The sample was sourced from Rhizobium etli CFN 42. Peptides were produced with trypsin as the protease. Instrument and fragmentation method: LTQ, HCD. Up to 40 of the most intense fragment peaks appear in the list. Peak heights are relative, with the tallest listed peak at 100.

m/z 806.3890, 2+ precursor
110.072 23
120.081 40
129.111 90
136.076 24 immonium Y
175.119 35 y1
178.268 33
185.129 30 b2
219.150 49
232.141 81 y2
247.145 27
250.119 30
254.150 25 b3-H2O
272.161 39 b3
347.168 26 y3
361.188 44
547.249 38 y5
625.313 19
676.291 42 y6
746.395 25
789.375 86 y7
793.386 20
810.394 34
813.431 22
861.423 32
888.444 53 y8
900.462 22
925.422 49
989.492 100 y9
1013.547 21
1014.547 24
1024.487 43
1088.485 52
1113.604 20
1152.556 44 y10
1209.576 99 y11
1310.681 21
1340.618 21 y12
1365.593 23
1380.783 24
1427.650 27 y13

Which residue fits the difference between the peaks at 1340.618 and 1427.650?
The separation is 87.032, consistent with serine (S) at residue mass 87.032.

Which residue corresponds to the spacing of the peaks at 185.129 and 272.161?
Observed difference: 87.032. Matching residue: serine (S). Residue mass: 87.032.

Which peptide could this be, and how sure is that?
LASMGYTVLEAEN[Deamidated]GR
How sure: 99%
Lower-ranked matches: none

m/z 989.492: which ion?
The signal at m/z 989.492 corresponds to y9, namely the last 9 residues (TVLEAENGR), charge 1+.

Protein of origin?
Sensor protein FixL (fixL, Q2JYD8), residues 523 to 537.

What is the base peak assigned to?
The ion y9 gives the peak at m/z 989.492; it corresponds to the last 9 residues (TVLEAENGR), charge 1+.